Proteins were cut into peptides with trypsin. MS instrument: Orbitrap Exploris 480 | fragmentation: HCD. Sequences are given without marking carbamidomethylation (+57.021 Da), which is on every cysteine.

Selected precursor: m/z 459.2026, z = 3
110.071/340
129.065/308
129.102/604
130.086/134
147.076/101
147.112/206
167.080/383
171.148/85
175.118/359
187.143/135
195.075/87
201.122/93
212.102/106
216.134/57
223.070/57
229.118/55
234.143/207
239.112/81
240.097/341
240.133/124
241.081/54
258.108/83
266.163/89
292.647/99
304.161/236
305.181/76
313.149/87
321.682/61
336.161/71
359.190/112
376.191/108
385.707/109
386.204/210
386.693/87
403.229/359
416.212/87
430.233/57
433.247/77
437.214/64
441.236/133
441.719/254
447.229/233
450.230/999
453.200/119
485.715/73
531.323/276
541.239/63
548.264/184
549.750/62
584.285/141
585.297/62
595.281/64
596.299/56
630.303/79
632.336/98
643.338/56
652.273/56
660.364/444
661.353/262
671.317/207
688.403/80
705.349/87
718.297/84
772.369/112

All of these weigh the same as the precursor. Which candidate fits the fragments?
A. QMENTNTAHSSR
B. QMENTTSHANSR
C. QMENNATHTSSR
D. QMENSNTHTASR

(B)
Totals of matched b and y ions: 4 for A, 10 for B, 3 for C and 2 for D.

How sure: 0.90
Alternative assignments: QEMNTTSHANSR, 0.05
Fragment ions for the leading candidate:
110.071: immonium H
175.118: y1
292.647: y5++
336.161: y6++
376.191: y3
386.693: y7++
437.214: y8++
447.229: y4
453.200: parent-H2O+++
485.715: y9-NH3++
549.750: y10-H2O++
584.285: y5
671.317: y6
772.369: y7